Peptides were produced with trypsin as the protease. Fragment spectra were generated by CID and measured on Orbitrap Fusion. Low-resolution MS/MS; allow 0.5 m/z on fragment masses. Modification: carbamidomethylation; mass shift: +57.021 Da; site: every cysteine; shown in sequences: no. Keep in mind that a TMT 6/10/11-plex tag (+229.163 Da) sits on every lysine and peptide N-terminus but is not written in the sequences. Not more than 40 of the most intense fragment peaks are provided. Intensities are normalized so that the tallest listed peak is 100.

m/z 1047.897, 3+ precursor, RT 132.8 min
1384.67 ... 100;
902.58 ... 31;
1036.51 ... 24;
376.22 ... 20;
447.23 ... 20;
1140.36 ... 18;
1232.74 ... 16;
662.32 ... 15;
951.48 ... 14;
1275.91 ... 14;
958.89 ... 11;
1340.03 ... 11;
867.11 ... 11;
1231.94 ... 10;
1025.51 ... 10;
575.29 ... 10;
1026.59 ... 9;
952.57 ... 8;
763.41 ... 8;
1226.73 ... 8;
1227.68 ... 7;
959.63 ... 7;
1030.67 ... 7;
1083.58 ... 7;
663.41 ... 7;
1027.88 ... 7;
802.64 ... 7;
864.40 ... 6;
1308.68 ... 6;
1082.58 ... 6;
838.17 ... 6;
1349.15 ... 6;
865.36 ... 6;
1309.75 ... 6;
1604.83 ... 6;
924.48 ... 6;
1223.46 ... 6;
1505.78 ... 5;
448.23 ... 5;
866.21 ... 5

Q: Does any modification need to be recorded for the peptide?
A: No reportable modification.

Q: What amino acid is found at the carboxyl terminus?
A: Residue: lysine (K).

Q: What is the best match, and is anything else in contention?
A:
#1 YSLETTTGPEPVVAGAIFQSTTSQAK (99%)

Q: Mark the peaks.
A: y1 = 376.22, y2 = 447.23, y4 = 662.32, y7 = 951.48, b17++ = 958.89, b7 = 1025.51, y3 = 575.29, y7 13C = 952.57, y5 = 763.41, y9 = 1226.73, y9 13C = 1227.68, y18++ = 1030.67, y4 13C = 663.41, b13++ = 802.64, y6 = 864.40, b10 = 1308.68, b8 = 1082.58, b14++ = 838.17, b10 13C = 1309.75, b6 = 924.48, y2 13C = 448.23